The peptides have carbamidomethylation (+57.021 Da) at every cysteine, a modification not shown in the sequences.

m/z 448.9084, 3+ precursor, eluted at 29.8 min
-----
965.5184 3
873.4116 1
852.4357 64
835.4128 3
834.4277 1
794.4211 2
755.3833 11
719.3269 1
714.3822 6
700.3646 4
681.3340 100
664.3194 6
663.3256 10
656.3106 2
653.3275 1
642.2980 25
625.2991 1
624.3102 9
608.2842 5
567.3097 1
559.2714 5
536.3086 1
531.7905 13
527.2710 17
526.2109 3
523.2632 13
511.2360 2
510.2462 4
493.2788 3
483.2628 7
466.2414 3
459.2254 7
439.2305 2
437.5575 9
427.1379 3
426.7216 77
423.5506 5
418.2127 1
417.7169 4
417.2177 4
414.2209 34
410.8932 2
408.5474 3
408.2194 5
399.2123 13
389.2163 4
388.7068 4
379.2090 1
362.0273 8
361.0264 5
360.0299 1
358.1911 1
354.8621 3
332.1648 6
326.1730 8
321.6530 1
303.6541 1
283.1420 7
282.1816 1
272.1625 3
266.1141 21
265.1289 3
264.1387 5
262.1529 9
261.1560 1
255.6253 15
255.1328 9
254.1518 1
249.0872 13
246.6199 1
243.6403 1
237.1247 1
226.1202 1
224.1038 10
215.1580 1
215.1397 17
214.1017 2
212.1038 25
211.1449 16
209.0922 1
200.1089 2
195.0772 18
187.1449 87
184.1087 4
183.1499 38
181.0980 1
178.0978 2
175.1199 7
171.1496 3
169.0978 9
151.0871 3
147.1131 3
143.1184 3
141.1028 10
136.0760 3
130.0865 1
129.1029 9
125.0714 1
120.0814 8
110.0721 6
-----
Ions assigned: 175.1199 y1, 262.1529 y2, 399.2123 y3, 200.1089 y3 2+, 527.2710 y4, 264.1387 y4 2+, 642.2980 y5, 321.6530 y5 2+, 755.3833 y6, 852.4357 y7, 426.7216 y7 2+, 965.5184 y8, 483.2628 y8 2+, 531.7905 y9 2+, 354.8621 y9 3+, 567.3097 y10 2+, 410.8932 y11 3+, 212.1038 b2, 283.1420 b3, 493.2788 b5, 510.2462 y4-NH3, 255.1328 y4-H2O 2+, 255.6253 y4-NH3 2+, 834.4277 y7-H2O, 835.4128 y7-NH3, 417.7169 y7-H2O 2+, 418.2127 y7-NH3 2+, 195.0772 b2-NH3, 265.1289 b3-H2O, 266.1141 b3-NH3, 184.1087 a2, 141.1028 int PA-CO, 169.0978 int PA, 183.1499 int PL-CO, 211.1449 int PL, 282.1816 int APL, 326.1730 int PLD, 536.3086 int PLPLD, 110.0721 H immonium
What it could be: {"NPAPLPLDQHSR": 0.99}
Chemical formula: C58H93N19O18 | Monoisotopic mass: 1343.6946 Da | Explained intensity: 51% | Backbone bonds with an ion: 11 of 11 | Protein: Leupaxin (LPXN, O60711) | Order not fixed by the main ion series: none

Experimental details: Species: Homo sapiens. The fragments were produced by HCD.